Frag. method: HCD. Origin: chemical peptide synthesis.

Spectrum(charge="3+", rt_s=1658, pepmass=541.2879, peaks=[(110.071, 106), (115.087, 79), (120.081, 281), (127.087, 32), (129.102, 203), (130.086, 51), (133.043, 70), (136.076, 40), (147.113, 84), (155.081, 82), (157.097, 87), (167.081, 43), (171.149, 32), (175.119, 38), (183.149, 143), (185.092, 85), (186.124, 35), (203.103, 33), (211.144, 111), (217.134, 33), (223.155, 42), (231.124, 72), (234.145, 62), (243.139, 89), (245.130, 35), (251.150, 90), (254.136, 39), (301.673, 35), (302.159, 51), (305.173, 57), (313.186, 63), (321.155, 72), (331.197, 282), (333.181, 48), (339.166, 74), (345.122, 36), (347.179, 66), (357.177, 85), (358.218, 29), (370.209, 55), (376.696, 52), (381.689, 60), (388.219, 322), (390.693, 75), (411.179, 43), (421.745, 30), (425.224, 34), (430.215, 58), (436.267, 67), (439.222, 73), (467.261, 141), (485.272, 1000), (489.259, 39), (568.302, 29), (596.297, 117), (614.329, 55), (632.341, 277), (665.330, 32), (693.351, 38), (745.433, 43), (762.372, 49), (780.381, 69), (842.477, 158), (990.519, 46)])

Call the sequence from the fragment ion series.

Precursor m/z = 541.2879, charge = 3+, neutral mass = 1620.842 Da.

y ions: C-terminus first, starting mass water plus a proton (19.018):
y1 147.113: +128.095 = K
y2 234.145: +87.032 = S
y3 331.197: +97.052 = P
y4 388.219: +57.022 = G
y5 485.272: +97.053 = P
y6 632.341: +147.069 = F
y8 842.477: +210.136 = a gap that fits L/I + P (order open)
Final y -> MH+: 779.37 = a gap of unknown composition

Reading the b ions from the N-terminus, with a proton (1.007) as the start:
b2 186.124: +185.117 = a gap that fits G + K (order open)
b4 436.267: +250.143 = a gap that fits H + L/I (order open)
b5 596.297: +160.030 = C(+57.02)
b6 693.351: +97.054 = P
b7 780.381: +87.030 = S
b9 990.519: +210.138 = a gap that fits L/I + P (order open)

Reading, N- to C-terminus: {185.117}{250.143}C(+57.02)PS{210.138}FPGPSK (unresolved stretches are given as masses).

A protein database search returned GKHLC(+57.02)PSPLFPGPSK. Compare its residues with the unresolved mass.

185.117: GK, 185.116 by calculation
250.143: HL, 250.143 by calculation
210.138: PL, 210.137 by calculation
Peptide mass: 1620.845 Da (calculated).

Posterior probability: 99%
Interpreted peaks: y1 147.113 | y2 234.145 | y3 331.197 | y4 388.219 | y5 485.272 | y5 2+ 243.139 | y6 632.341 | y8 842.477 | y8 2+ 421.745 | b2 186.124 | b4 436.267 | b5 596.297 | b6 693.351 | b6 2+ 347.179 | b7 780.381 | b7 2+ 390.693 | b8 2+ 439.222 | b9 990.519 | y1-H2O 129.102 | y1-NH3 130.086 | y3-H2O 313.186 | y3-H2O 2+ 157.097 | y4-H2O 370.209 | y5-H2O 467.261 | y6-H2O 614.329 | b3-H2O 305.173 | b7-H2O 762.372 | b7-H2O 2+ 381.689 | b8-H2O 2+ 430.215 | a5 568.302 | PG-CO internal 127.087 | PG internal 155.081 | PS-H2O internal 167.081 | PL-CO internal 183.149 | PS internal 185.092 | PL internal 211.144 | FP-CO internal 217.134 | HL-CO internal 223.155 | FP internal 245.130 | HL internal 251.150 | PGPS internal 339.166 | C(+57.02)PS internal 345.122 | HLC(+57.02) internal 411.179 | imm H 110.071 | imm F 120.081 | imm C(cam) 133.043